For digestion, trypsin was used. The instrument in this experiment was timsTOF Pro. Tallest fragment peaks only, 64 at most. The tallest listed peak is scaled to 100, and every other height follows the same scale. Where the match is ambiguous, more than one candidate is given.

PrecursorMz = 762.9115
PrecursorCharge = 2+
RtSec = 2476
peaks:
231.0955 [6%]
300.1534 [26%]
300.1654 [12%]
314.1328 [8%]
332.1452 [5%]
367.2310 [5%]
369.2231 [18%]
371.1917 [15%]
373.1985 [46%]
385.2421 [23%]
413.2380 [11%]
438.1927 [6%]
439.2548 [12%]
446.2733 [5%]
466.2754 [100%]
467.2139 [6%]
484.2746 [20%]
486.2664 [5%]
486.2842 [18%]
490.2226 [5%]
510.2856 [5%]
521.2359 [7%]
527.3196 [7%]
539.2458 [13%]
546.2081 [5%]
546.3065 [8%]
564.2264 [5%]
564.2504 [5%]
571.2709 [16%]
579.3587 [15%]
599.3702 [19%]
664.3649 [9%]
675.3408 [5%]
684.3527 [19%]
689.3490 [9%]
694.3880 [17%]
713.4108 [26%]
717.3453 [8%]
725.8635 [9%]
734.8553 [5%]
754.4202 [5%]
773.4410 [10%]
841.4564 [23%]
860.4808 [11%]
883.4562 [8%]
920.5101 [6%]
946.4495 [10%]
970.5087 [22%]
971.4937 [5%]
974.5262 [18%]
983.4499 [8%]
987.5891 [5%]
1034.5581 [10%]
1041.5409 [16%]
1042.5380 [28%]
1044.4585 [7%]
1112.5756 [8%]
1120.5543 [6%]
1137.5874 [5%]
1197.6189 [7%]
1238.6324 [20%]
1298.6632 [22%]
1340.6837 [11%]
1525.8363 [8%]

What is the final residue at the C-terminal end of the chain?
It is arginine (R).

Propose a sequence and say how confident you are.
LADIAAEFDLPPPR [firm, 99%]

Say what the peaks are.
466.2754  y4
300.1534  b3
385.2421  a4
841.4564  y7
970.5087  y8
484.2746  b5
684.3527  b7
369.2231  y3
694.3880  y6
1041.5409  y9
371.1917  internal ADIA
579.3587  y5
413.2380  b4
1340.6837  y12
946.4495  b9
1112.5756  y10

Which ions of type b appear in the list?
b3, b4, b5, b7 and b9.